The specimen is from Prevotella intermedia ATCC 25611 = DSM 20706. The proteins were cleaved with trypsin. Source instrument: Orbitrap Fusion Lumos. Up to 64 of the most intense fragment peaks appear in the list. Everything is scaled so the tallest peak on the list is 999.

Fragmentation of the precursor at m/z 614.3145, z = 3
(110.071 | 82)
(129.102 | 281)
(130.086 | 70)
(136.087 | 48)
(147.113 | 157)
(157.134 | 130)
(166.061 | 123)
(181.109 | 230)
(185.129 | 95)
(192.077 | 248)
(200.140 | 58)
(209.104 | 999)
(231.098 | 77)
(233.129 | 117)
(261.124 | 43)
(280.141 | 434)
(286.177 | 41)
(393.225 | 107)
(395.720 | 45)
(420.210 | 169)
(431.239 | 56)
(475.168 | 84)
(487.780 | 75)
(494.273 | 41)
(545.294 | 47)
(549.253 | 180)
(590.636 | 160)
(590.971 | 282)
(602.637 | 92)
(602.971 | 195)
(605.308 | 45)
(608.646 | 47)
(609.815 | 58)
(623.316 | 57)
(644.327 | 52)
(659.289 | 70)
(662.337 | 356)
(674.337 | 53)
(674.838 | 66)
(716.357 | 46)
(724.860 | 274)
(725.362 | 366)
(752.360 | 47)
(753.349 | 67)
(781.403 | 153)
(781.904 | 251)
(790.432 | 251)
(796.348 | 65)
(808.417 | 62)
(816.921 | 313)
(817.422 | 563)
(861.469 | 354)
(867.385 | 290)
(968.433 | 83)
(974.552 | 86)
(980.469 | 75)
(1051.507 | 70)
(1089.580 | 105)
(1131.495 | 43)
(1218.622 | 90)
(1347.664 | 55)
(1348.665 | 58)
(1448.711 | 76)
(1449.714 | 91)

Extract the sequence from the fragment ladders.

The precursor has m/z 614.3145 and charge 3+, which gives a neutral mass of 1839.922 Da.

The y series is read from the C-terminus and starts from water plus a proton (19.018):
y1 147.113: +128.095 = K
y? 420.210: +273.097 = a gap that fits C(+57.02) + L/I, or S + W (order open)
y? 549.253: +129.043 = E
y? 662.337: +113.084 = L/I
y? 790.432: +128.095 = K
y? 861.469: +71.037 = A
y? 974.552: +113.083 = L/I
y? 1089.580: +115.028 = D
y? 1218.622: +129.042 = E
y? 1347.664: +129.042 = E
y? 1448.711: +101.047 = T
MH+ exceeds the last y ion by 392.22, corresponding to an unresolved gap

Reading the b ions from the N-terminus, with a proton (1.007) as the start:
b2 209.104: +208.097 = a gap that fits A + H (order open)
b3 280.141: +71.037 = A
b4 393.225: +113.084 = L/I
b5 494.273: +101.048 = T
b6 623.316: +129.043 = E
b7 752.360: +129.044 = E
b8 867.385: +115.025 = D
b9 980.469: +113.084 = L/I
b10 1051.507: +71.038 = A

These singly charged ions give only part of the sequence: {208.097}ALTEEDLAKLE{273.097}K. L stands for leucine or isoleucine, which have the same mass.

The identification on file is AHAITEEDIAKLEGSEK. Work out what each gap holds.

The gap of 208.097 is AH, calculated 208.096.
The gap of 273.097 is GSE, calculated 273.096.
The peptide's calculated mass is 1839.921 Da.

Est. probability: 99%
Annotation:
| m/z | ion |
|---|---|
| 110.071 | Imm-H |
| 129.102 | y1-H2O |
| 130.086 | y1-NH3 |
| 147.113 | y1 |
| 157.134 | internal AI-CO |
| 181.109 | a2 |
| 185.129 | internal AI |
| 200.140 | internal AK |
| 209.104 | b2 |
| 231.098 | internal TE |
| 280.141 | b3 |
| 286.177 | internal AIT |
| 393.225 | b4 |
| 395.720 | y7 2+ |
| 420.210 | y4 |
| 431.239 | y8 2+ |
| 475.168 | internal TEED |
| 487.780 | y9 2+ |
| 494.273 | b5 |
| 545.294 | y10 2+ |
| 549.253 | y5 |
| 590.636 | y16 3+ |
| 590.971 | y16 3+ isotope |
| 605.308 | b6-H2O |
| 609.815 | y11 2+ |
| 623.316 | b6 |
| 644.327 | y6-H2O |
| 662.337 | y6 |
| 674.337 | y12 2+ |
| 674.838 | y12 2+ isotope |
| 724.860 | y13 2+ |
| 725.362 | y13 2+ isotope |
| 752.360 | b7 |
| 781.403 | y14 2+ |
| 781.904 | y14 2+ isotope |
| 790.432 | y7 |
| 816.921 | y15 2+ |
| 817.422 | y15 2+ isotope |
| 861.469 | y8 |
| 867.385 | b8 |
| 974.552 | y9 |
| 980.469 | b9 |
| 1051.507 | b10 |
| 1089.580 | y10 |
| 1218.622 | y11 |
| 1347.664 | y12 |
| 1348.665 | y12 isotope |
| 1448.711 | y13 |
| 1449.714 | y13 isotope |